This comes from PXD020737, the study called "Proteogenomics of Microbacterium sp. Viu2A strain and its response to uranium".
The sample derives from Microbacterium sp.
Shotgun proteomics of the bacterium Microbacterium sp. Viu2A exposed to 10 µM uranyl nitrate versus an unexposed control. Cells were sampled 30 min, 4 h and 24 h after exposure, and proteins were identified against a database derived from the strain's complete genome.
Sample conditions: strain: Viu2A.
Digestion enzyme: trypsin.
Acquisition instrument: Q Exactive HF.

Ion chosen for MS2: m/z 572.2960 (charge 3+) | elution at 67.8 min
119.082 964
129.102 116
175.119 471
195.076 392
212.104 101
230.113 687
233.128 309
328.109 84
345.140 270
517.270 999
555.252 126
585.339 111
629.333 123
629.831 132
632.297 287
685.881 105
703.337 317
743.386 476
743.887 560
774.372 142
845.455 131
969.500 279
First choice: TQDIVDRLAADGGVER, probability 0.99
Mods: none
Theoretical neutral mass: 1713.8646 Da
Precursor mass error: +0.9 ppm
Matched intensity: 64%
Order not shown by the fragments: T1-Q2, V5-L8, G12-E15
What each peak is: 175.119: y1; 212.104: b2-H2O; 230.113: b2; 345.140: b3; 517.270: y5; 629.333: y12++; 629.831: y12++ M+1; 632.297: y6; 703.337: y7; 743.386: y14++; 743.887: y14++ M+1; 774.372: y8